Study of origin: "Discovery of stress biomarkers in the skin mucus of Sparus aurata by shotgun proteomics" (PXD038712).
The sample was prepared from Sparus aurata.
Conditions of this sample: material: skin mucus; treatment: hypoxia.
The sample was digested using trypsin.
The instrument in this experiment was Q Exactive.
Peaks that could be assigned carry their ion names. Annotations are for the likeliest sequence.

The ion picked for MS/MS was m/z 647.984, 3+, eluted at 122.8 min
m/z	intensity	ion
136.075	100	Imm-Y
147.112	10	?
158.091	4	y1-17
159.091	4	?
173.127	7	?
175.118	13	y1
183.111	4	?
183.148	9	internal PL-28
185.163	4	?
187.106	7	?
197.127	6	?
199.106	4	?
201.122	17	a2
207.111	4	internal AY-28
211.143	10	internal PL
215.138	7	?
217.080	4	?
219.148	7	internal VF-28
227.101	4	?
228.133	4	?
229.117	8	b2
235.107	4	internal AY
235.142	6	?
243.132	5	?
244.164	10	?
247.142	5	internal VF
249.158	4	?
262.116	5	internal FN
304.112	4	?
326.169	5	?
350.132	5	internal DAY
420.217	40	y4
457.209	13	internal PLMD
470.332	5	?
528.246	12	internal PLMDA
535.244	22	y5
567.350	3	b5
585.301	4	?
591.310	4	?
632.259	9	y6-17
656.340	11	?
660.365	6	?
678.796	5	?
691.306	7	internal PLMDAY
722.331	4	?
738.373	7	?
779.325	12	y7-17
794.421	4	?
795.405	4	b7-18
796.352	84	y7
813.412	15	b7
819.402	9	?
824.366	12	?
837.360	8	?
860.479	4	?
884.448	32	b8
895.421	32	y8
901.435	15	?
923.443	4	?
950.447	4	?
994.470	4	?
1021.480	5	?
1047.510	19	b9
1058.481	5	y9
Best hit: DLKPLMDAYVFNDGSTR
ID confidence: 99%
Competing matches: none
Modified residues: none; Calculated mass: 1940.9302 Da; From protein: Tumor susceptibility 101a (tsg101a, A0A671Y0A4); Residues: 35-51; Measured neutral mass: 1940.930 Da